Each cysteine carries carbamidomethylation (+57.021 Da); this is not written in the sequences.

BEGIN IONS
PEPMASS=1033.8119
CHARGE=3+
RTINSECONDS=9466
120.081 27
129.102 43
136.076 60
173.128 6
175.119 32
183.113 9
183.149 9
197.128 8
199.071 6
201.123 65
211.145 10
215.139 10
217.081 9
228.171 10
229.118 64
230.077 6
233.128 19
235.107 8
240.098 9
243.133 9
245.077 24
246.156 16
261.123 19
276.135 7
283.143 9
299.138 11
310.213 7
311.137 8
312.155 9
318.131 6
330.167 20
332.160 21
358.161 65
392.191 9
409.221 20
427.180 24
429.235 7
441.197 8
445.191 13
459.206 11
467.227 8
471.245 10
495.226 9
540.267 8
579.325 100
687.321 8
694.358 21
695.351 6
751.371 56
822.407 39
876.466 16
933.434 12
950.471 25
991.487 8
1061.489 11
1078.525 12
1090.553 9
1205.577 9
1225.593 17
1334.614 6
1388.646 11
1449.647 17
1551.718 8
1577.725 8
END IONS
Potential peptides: {"IDEITTDVDNTPYAYYFQQAGN(+0.98)GIYAR": 0.99}
Modified residues: deamidation on N22 | Mass error: -0.2 ppm | Share of listed intensity explained: 77% | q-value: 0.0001 | Measured neutral mass: 3098.414 Da | Order not shown by the fragments: I1-D2, T5-A14, G23-I24
Peak labels: 175.119 = y(1) +R, 246.156 = y(2) +A, 409.221 = y(3) +Y, 579.325 = y(5) +GI, 694.358 = y(6) +N(+0.98), 751.371 = y(7) +G, 822.407 = y(8) +A, 950.471 = y(9) +Q, 1078.525 = y(10) +Q, 1225.593 = y(11) +F, 1388.646 = y(12) +Y, 1551.718 = y(13) +Y, 229.118 = b(2) +ID, 358.161 = b(3) +E, 471.245 = b(4) +I, 392.191 = y(3)-NH3, 933.434 = y(9)-NH3, 467.227 = y(9)-NH3 2+, 1061.489 = y(10)-NH3, 201.123 = a(2), 330.167 = a(3), 197.128 = int. IT-H2O, 199.071 = int. TD-H2O, 215.139 = int. IT, 217.081 = int. TD, 230.077 = int. DN, 233.128 = int. PY-CO, 235.107 = int. YA, 243.133 = int. EI, 245.077 = int. DE, 261.123 = int. PY, 276.135 = int. FQ, 283.143 = int. YF-CO, 311.137 = int. YF, 318.131 = int. TTD, 332.160 = int. PYA, 459.206 = int. DEIT, 495.226 = int. PYAY, 120.081 = imm(F), 136.076 = imm(Y)

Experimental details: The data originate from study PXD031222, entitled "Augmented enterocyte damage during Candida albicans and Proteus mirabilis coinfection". Species listed for the study: Candida albicans and Proteus mirabilis HI4320. Sample details: strain: HI4320; medium: KBM cell culture medium; treatment: none (unconditioned medium); time: 5 h. The proteins were cleaved with trypsin. These spectra were measured on Q Exactive HF.